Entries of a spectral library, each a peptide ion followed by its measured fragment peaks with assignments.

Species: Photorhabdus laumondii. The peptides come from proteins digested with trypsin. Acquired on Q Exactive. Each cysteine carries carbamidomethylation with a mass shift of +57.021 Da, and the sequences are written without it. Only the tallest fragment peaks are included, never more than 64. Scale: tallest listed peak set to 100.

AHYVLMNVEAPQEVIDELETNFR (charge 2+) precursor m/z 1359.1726
m/z 192.077 (6)
m/z 209.104 (43) [b2]
m/z 263.139 (3) [internal YV]
m/z 301.130 (3) [internal HY]
m/z 322.188 (4) [y2]
m/z 354.156 (3) [b3-H2O]
m/z 372.167 (78) [b3]
m/z 376.224 (3) [internal YVL]
m/z 428.193 (6)
m/z 436.234 (4) [y3]
m/z 443.241 (8) [a4]
m/z 471.236 (58) [b4]
m/z 513.284 (3) [internal HYVL]
m/z 537.279 (14) [y4]
m/z 556.326 (9) [a5]
m/z 584.320 (53) [b5]
m/z 639.365 (2)
m/z 666.322 (10) [y5]
m/z 687.366 (5) [a6]
m/z 715.360 (34) [b6]
m/z 720.379 (3)
m/z 779.405 (10) [y6]
m/z 784.381 (4)
m/z 801.408 (4) [a7]
m/z 812.376 (4) [b7-NH3]
m/z 829.403 (32) [b7]
m/z 883.452 (3)
m/z 900.478 (7) [a8]
m/z 908.448 (28) [y7]
m/z 911.448 (5) [b8-NH3]
m/z 928.472 (45) [b8]
m/z 1023.475 (14) [y8]
m/z 1029.506 (3) [a9]
m/z 1040.491 (7) [b9-NH3]
m/z 1057.515 (32) [b9]
m/z 1100.558 (3) [a10]
m/z 1111.528 (7) [b10-NH3]
m/z 1128.552 (43) [b10]
m/z 1136.558 (11) [y9]
m/z 1235.629 (9) [y10]
m/z 1324.149 (3)
m/z 1350.664 (11) [p-NH3 2+]
m/z 1364.672 (6) [y11]
m/z 1482.703 (2) [b13]
m/z 1492.729 (3) [y12]
m/z 1571.779 (3) [y13-H2O]
m/z 1572.767 (4) [y13-NH3]
m/z 1581.778 (3) [b14]
m/z 1589.785 (100) [y13]
m/z 1643.806 (3) [y14-NH3]
m/z 1660.824 (44) [y14]
m/z 1771.856 (8) [y15-H2O]
m/z 1789.864 (50) [y15]
m/z 1799.833 (3)
m/z 1888.936 (20) [y16]
m/z 1985.958 (4) [y17-NH3]
m/z 2002.988 (32) [y17]
m/z 2004.945 (13)
m/z 2117.001 (2) [y18-NH3]
m/z 2134.011 (27) [y18]
m/z 2144.983 (2)
m/z 2247.098 (20) [y19]
m/z 2346.168 (9) [y20]
m/z 2509.226 (5) [y21]
How sure: very strong

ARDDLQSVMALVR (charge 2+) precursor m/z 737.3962
m/z 104.053 (7) [imm. M]
m/z 110.072 (12)
m/z 115.087 (6)
m/z 120.081 (10)
m/z 136.076 (8)
m/z 158.092 (8) [y1-NH3]
m/z 175.119 (100) [y1]
m/z 211.119 (33) [b2-NH3]
m/z 213.160 (5) [internal LV]
m/z 228.146 (20) [b2]
m/z 233.165 (13)
m/z 246.156 (12)
m/z 257.161 (17) [y2-NH3]
m/z 261.160 (6)
m/z 274.189 (8) [y2]
m/z 311.136 (6)
m/z 343.173 (22) [b3]
m/z 361.183 (7)
m/z 370.245 (8) [y3-NH3]
m/z 386.215 (6)
m/z 387.272 (5) [y3]
m/z 434.218 (10) [b8-H2O 2+]
m/z 441.172 (18) [b4-NH3]
m/z 443.227 (10) [b8 2+]
m/z 458.200 (93) [b4]
m/z 458.298 (11)
m/z 508.745 (11) [b9 2+]
m/z 526.264 (8)
m/z 544.265 (16) [b10 2+]
m/z 554.254 (10) [b5-NH3]
m/z 571.284 (7) [b5]
m/z 589.351 (16) [y5]
m/z 602.326 (11)
m/z 688.415 (13) [y6]
m/z 693.360 (14) [y12-NH3 2+]
m/z 699.343 (8) [b6]
m/z 701.398 (8)
m/z 715.391 (7)
m/z 716.383 (11)
m/z 719.877 (15)
m/z 720.377 (20)
m/z 722.392 (6)
m/z 728.391 (30) [p-H2O 2+]
m/z 729.879 (7)
m/z 775.449 (35) [y7]
m/z 786.378 (6) [b7]
m/z 830.433 (15)
m/z 885.438 (17) [b8]
m/z 885.958 (12)
m/z 886.471 (9)
m/z 903.510 (33) [y8]
m/z 929.512 (11)
m/z 978.021 (5)
m/z 1016.602 (74) [y9]
m/z 1087.518 (31) [b10]
m/z 1131.621 (19) [y10]
m/z 1152.548 (6)
m/z 1172.609 (7) [a11]
m/z 1200.606 (32) [b11]
m/z 1228.629 (6) [y11-H2O]
m/z 1246.646 (42) [y11]
m/z 1271.672 (17) [a12]
m/z 1299.669 (36) [b12]
m/z 1317.677 (6)
How sure: very strong

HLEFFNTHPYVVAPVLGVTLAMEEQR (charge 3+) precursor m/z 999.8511
m/z 215.139 (8) [internal TL]
m/z 223.156 (24) [a2]
m/z 243.134 (20)
m/z 251.150 (44) [b2]
m/z 261.123 (10) [internal PY]
m/z 303.178 (9) [y2]
m/z 310.213 (7) [internal PVL]
m/z 338.207 (6)
m/z 356.218 (9)
m/z 360.192 (12) [internal PYV]
m/z 362.182 (8) [b3-H2O]
m/z 367.234 (6) [internal VVAP]
m/z 380.194 (7) [b3]
m/z 432.220 (6) [y3]
m/z 459.261 (7) [internal PYVV]
m/z 467.250 (6)
m/z 485.261 (17)
m/z 513.744 (14) [b8 2+]
m/z 530.298 (8) [internal PYVVA]
m/z 561.263 (6) [y4]
m/z 629.805 (17)
m/z 643.802 (36) [b10 2+]
m/z 679.338 (22)
m/z 692.303 (14) [y5]
m/z 693.336 (58) [b11 2+]
m/z 721.888 (9) [y13 2+]
m/z 728.873 (8)
m/z 742.870 (45) [b12 2+]
m/z 763.341 (27) [y6]
m/z 778.389 (58) [b13 2+]
m/z 826.915 (7) [b14 2+]
m/z 827.416 (8) [b14 2+ isotope]
m/z 862.451 (5)
m/z 876.436 (31)
m/z 876.951 (18)
m/z 889.421 (11) [b7]
m/z 932.993 (6) [b16 2+]
m/z 933.494 (8) [b16 2+ isotope]
m/z 961.501 (9) [b17 2+]
m/z 977.473 (43) [y8]
m/z 988.532 (6)
m/z 1008.467 (8) [b8-H2O]
m/z 1026.480 (33) [b8]
m/z 1076.541 (15) [y9]
m/z 1103.559 (20)
m/z 1133.563 (67) [y10]
m/z 1216.643 (7)
m/z 1246.648 (33) [y11]
m/z 1273.665 (32)
m/z 1305.630 (7)
m/z 1345.716 (9) [y12]
m/z 1374.203 (8) [y24 2+]
m/z 1385.680 (9)
m/z 1402.709 (31)
m/z 1431.245 (6)
m/z 1442.770 (100) [y13]
m/z 1484.734 (12) [b12]
m/z 1513.806 (29) [y14]
m/z 1515.800 (27)
m/z 1555.772 (25) [b13]
m/z 1612.876 (17) [y15]
m/z 1644.837 (7)
m/z 1711.945 (6) [y16]
m/z 1972.073 (11) [y18]
How sure: very strong

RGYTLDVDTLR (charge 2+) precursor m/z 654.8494
m/z 112.087 (9) [imm. R-NH3]
m/z 115.087 (7)
m/z 116.071 (2)
m/z 120.081 (14)
m/z 136.076 (5) [imm. Y]
m/z 155.082 (4)
m/z 157.109 (16) [y1-H2O]
m/z 158.093 (10) [y1-NH3]
m/z 175.119 (67) [y1]
m/z 197.104 (4) [b2-NH3]
m/z 215.139 (4) [internal TL]
m/z 219.149 (2)
m/z 271.177 (9) [y2-NH3]
m/z 274.119 (10)
m/z 288.204 (5) [y2]
m/z 292.130 (7)
m/z 345.225 (5)
m/z 372.225 (5) [y3-NH3]
m/z 389.251 (100) [y3]
m/z 405.216 (5)
m/z 430.279 (6)
m/z 451.758 (2)
m/z 478.242 (5) [b4]
m/z 487.249 (3) [y4-NH3]
m/z 508.808 (4)
m/z 511.248 (2) [b9 2+]
m/z 545.303 (7)
m/z 582.337 (2)
m/z 591.328 (5) [b5]
m/z 603.248 (2)
m/z 603.347 (69) [y5]
m/z 624.328 (7)
m/z 625.324 (5)
m/z 625.835 (4)
m/z 632.837 (24)
m/z 634.357 (6)
m/z 637.334 (2)
m/z 645.360 (2)
m/z 645.847 (19) [p-H2O 2+]
m/z 646.338 (100) [p-NH3 2+]
m/z 674.402 (5)
m/z 689.329 (9) [b6-NH3]
m/z 706.352 (75) [b6]
m/z 718.377 (6) [y6]
m/z 788.431 (7)
m/z 789.435 (12)
m/z 805.424 (8) [b7]
m/z 831.452 (4) [y7]
m/z 848.464 (4)
m/z 902.521 (7)
m/z 903.423 (5) [b8-NH3]
m/z 920.449 (85) [b8]
m/z 932.500 (4) [y8]
m/z 977.470 (2)
m/z 1003.475 (7)
m/z 1021.496 (16) [b9]
m/z 1090.560 (2)
m/z 1095.564 (4) [y9]
m/z 1106.598 (8) [a10]
m/z 1107.582 (4)
m/z 1117.563 (3) [b10-NH3]
m/z 1134.583 (16) [b10]
m/z 1152.594 (22) [y10]
m/z 1249.640 (10)
How sure: very strong